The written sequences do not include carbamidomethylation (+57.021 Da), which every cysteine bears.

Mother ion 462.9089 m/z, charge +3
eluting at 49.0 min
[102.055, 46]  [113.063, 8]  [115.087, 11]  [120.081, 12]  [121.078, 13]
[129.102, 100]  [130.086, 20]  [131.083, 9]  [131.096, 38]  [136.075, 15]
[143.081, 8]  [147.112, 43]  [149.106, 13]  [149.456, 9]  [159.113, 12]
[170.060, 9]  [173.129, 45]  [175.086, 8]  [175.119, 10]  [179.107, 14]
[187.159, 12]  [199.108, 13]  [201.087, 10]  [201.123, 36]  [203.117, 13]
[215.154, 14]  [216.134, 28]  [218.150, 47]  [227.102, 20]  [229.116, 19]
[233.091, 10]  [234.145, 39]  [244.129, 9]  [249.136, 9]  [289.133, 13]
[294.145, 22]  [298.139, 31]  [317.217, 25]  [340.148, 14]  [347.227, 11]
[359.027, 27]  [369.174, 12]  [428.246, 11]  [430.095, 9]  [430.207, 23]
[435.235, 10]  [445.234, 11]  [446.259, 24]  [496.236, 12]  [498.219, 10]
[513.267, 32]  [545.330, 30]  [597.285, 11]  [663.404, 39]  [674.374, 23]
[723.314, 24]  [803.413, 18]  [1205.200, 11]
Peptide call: SKPEAAEEVEVAK - 0.99
PTMs: none
Elemental formula: C59H99N15O23
Precursor error: +0.8 ppm
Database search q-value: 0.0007
Measured neutral mass: 1385.705 Da
Identified fragments:
- y1, 147.11
- y2, 218.15
- y3, 317.22
- y3++, 159.11
- y4, 446.26
- y5, 545.33
- y6, 674.37
- y7, 803.41
- b2, 216.13
- b5, 513.27
- y1-H2O, 129.10
- y1-NH3, 130.09
- y2-NH3, 201.12
- y4-H2O, 428.25
- b2-NH3, 199.11
- b5-NH3, 496.24
- PEA internal, 298.14
- PEAA internal, 369.17
- PEAAE internal, 498.22
- imm(E), 102.06

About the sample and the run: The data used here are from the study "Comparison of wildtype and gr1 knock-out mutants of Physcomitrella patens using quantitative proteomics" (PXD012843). Sample source (organism): Physcomitrium patens. Sample conditions: material: protonema; treatment: high light; time: 1 h; mixed genotypes: wild type background (plastid roGFP2 sensor line) and gr1 knockout. Digestion: trypsin. The spectra come from Q Exactive, and fragmentation was by HCD.